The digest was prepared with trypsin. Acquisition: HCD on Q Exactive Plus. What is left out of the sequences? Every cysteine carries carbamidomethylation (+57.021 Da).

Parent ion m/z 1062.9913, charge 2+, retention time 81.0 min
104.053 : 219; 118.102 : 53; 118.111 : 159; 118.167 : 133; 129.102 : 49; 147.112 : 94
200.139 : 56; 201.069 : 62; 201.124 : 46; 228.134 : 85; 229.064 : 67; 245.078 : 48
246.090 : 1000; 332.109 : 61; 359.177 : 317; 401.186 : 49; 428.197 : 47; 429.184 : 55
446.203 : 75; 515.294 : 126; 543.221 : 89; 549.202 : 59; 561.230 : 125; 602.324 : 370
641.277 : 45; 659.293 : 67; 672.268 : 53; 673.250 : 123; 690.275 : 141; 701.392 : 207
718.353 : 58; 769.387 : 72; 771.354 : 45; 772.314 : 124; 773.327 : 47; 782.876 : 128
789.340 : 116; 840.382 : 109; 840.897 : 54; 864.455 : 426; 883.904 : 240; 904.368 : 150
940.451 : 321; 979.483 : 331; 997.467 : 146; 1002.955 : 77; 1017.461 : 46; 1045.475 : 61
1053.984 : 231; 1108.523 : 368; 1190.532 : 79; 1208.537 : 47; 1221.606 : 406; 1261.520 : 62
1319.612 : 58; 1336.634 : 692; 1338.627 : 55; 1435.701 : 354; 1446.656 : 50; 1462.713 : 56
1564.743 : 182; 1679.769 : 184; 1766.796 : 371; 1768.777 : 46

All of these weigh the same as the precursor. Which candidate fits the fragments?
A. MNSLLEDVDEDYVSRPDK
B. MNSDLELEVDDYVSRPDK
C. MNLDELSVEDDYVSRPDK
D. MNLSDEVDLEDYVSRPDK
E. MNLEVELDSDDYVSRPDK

Candidate D, MNLSDEVDLEDYVSRPDK.

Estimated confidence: 0.99
Assignments: immonium M (104.05), y1-H2O (129.10), y1 (147.11), int(NL-CO) (200.14), int(LS) (201.12), int(NL) (228.13), b2-NH3 (229.06), int(DE) (245.08), b2 (246.09), int(SDE) (332.11), b3 (359.18), b4-H2O (428.20), b4-NH3 (429.18), b4 (446.20), y4 (515.29), b5-H2O (543.22), b5 (561.23), y5 (602.32), b6-H2O (672.27), b6-NH3 (673.25), b6 (690.28), y6 (701.39), y12++ (718.35), b7-NH3 (772.31), y13++ (782.88), b7 (789.34), y14++ (840.38), y7 (864.46), b15++ (883.90), b8 (904.37), y16++ (940.45), y8 (979.48), y17++ (997.47), b9 (1017.46), precursor-H2O++ (1053.98), y9 (1108.52), y10 (1221.61), b11 (1261.52), y11-NH3 (1319.61), y11 (1336.63), y12 (1435.70), y13 (1564.74), y14 (1679.77), b15 (1766.80)